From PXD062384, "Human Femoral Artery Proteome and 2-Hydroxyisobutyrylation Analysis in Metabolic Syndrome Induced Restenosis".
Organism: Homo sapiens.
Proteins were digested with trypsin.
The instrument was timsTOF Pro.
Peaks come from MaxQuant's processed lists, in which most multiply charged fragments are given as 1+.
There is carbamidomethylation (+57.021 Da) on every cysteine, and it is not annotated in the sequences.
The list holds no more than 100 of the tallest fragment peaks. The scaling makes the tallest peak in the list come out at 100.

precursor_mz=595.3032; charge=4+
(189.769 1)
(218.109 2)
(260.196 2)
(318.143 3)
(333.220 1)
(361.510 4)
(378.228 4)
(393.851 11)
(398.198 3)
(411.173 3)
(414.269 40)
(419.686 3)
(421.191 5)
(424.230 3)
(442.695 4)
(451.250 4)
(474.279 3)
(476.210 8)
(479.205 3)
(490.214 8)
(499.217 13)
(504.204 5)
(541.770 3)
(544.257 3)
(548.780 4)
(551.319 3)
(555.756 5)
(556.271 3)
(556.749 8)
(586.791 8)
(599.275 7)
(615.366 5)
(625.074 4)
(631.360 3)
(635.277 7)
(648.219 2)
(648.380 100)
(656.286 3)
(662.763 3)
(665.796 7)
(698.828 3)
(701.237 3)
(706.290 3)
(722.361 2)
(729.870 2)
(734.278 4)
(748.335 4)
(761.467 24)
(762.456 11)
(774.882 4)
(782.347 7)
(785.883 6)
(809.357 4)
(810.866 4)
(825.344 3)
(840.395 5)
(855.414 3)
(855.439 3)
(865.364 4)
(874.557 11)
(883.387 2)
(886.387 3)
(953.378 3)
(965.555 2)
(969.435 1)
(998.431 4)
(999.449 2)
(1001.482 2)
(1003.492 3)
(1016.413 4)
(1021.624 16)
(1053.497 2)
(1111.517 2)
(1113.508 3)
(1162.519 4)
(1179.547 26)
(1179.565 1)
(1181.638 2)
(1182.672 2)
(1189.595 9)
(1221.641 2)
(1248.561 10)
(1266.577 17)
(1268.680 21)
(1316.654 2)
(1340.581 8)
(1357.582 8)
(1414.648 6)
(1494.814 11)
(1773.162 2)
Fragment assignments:
y2	260.20
b5(2+)	318.14
y4	414.27
CFL internal	421.19
b8-H2O(2+)	490.21
b8(2+)	499.22
b9(2+)	555.76
b10(2+)	599.28
y6-NH3	631.36
b5	635.28
y6	648.38
y7	761.47
b6	782.35
b13(2+)	809.36
b7-H2O	865.36
y8	874.56
b7	883.39
y9	1021.62
b10-H2O	1179.55
y10	1181.64
prec(2+)	1189.60
y11	1268.68
b11	1357.58
Sequence: HIHSCFTNISCFLLPHPGLK (prob. 99%)
Modified residues: only the fixed ones; Monoisotopic mass: 2377.1824 Da; Bond coverage: 12 of 19; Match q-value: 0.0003; Species: Homo sapiens; Residues the ladder does not order: H1-C5, P15-H16, P17-G18, L19-K20